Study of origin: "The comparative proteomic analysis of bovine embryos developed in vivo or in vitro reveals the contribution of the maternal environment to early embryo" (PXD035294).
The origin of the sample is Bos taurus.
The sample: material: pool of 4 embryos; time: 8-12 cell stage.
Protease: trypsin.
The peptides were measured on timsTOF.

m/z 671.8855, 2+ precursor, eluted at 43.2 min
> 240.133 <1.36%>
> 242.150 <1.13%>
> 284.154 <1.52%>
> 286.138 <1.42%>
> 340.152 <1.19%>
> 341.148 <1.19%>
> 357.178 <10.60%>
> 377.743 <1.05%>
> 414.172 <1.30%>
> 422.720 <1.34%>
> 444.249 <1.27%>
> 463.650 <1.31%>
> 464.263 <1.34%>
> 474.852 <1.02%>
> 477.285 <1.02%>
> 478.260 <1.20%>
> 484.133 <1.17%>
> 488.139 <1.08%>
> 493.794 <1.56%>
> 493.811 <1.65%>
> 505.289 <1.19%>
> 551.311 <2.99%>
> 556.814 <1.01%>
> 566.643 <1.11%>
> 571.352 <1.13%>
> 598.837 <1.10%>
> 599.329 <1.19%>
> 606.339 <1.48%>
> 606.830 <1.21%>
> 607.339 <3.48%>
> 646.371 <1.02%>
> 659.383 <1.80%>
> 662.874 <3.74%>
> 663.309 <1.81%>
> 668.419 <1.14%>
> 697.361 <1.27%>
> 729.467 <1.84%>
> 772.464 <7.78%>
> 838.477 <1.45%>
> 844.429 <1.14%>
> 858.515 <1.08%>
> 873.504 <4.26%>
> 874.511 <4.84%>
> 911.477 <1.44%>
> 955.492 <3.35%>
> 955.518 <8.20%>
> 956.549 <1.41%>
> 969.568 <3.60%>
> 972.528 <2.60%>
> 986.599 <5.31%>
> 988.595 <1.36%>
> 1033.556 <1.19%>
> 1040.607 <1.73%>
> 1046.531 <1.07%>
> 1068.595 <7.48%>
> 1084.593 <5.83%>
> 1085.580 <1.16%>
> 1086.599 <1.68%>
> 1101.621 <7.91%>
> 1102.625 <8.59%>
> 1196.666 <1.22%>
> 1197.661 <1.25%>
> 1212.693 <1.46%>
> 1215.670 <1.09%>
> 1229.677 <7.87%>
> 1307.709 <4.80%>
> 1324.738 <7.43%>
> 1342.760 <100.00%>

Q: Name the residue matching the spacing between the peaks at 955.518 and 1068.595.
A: gap=113.077; residue=leucine or isoleucine (L/I); residue mass=113.084

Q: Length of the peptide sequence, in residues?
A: 11 residues long.

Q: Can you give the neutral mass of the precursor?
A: (m/z − 1.00728) × 2 = 1341.756 Da.

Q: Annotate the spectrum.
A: 659.383 [y(5)+] | 772.464 [y(6)+ +L] | 873.504 [y(7)+ +T] | 986.599 [y(8)+ +L] | 493.811 [y(8)++] | 1101.621 [y(9)+ +D] | 551.311 [y(9)++] | 1229.677 [y(10)+ +Q] | 242.150 [b(2)+ +LQ] | 357.178 [b(3)+ +D] | 955.518 [b(8)+] | 478.260 [b(8)++] | 1068.595 [b(9)+ +L] | 1196.666 [b(10)+ +Q] | 598.837 [b(10)++] | 969.568 [y(8)-NH3+] | 1084.593 [y(9)-NH3+] | 606.339 [y(10)-H2O++] | 606.830 [y(10)-NH3++] | 340.152 [b(3)-NH3+] | 1040.607 [a(9)+] | 662.874 [parent-H2O++] | 1342.760 [parent+] | 1102.625 [y(9)+ iso1] | 1197.661 [b(10)+ iso1]

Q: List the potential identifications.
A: LQDLTLRDLQK (confidence 0.99)

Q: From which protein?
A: Hypoxia up-regulated protein 1 (HYOU1, A0A3Q1MJM1), residues 770 to 780.

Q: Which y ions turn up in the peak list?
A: y5, y6, y7, y8, y9 and y10.

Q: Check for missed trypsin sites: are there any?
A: 1 found, after R7.

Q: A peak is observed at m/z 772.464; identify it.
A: At m/z 772.464 the ion is y(6)+, which denotes the last 6 residues (LRDLQK), charge 1+.